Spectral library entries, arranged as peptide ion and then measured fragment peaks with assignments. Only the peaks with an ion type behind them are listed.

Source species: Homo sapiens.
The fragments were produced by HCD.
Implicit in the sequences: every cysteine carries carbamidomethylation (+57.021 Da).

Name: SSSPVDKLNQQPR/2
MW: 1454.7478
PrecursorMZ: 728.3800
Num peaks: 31
157.060 3 b2-H2O
169.133 4 internal PV-CO
175.119 5 y1
185.091 3 internal SP
197.128 4 internal PV
244.092 6 b3-H2O
255.145 4 y2-NH3
272.172 21 y2
312.155 18 internal PVD
359.156 4 b4
399.188 5 internal SPVD
400.229 5 y3
442.255 4 y7++
499.773 11 y8++
511.259 3 y4-NH3
528.287 4 y4
589.324 13 y10-NH3++
597.832 100 y10++
632.345 4 y11-H2O++
632.841 11 y11-NH3++
641.350 40 y11++
642.333 30 y5
684.863 4 y12++
719.370 21 precursor-H2O++
719.871 30 precursor-NH3++
755.418 30 y6
814.434 6 b8
883.508 31 y7
998.531 32 y8
1097.615 4 y9
1194.662 21 y10
Reliability: 0.99

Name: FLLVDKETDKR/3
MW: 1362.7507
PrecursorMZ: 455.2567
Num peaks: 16
120.081 100 F immonium
175.119 30 y1
199.181 11 internal LL-CO
227.176 9 internal LL
233.165 46 a2
261.160 12 b2
303.214 47 y2
388.717 11 y6++
446.230 15 y7++
495.765 15 y8++
502.267 12 y4-NH3
519.292 13 y4
552.308 27 y9++
608.849 7 y10++
648.328 13 y5
891.454 18 y7
Reliability: 0.99

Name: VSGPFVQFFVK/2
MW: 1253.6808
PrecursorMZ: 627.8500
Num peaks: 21
120.081 100 F immonium
127.087 13 internal GP-CO
129.102 63 y1-H2O
130.087 13 y1-NH3
147.113 41 y1
155.082 35 internal GP
159.113 22 a2
187.109 12 b2
217.134 17 internal PF-CO
226.119 16 b3-H2O
245.127 14 internal PF
246.182 18 y2
506.286 100 y8++
534.799 14 y9++
540.322 19 y4
651.353 15 y5-NH3
668.374 66 y5
767.448 62 y6
914.515 67 y7
1068.584 41 y9
1155.621 37 y10
Reliability: 0.99